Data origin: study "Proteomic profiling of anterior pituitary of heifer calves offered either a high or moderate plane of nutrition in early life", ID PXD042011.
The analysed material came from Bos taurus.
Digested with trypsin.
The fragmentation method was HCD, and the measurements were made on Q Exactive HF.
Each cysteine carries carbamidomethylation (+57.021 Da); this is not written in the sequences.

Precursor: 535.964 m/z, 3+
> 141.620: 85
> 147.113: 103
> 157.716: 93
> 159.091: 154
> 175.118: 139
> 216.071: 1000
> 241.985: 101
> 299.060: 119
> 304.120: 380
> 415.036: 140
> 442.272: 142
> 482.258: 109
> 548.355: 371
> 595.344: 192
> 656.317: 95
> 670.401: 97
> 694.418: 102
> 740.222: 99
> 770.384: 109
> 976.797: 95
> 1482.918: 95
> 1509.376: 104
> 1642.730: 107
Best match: NWREALAAVLTYAK
Conf.: highly likely
Mods: none
Calculated monoisotopic mass: 1604.8675 Da
Explained intensity: 19%
Backbone bonds with an ion: 5 of 13
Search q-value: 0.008
Source protein: Protein transport protein Sec31A (SEC31A, A0AAA9SZZ0)
Protein positions: 648-661
Organism: Bos taurus
Order taken from the database: N1-L6, T11-A13
Labelled peaks: 147.113 = y1; 159.091 = Imm-W; 482.258 = y4; 595.344 = y5; 694.418 = y6; 770.384 = b6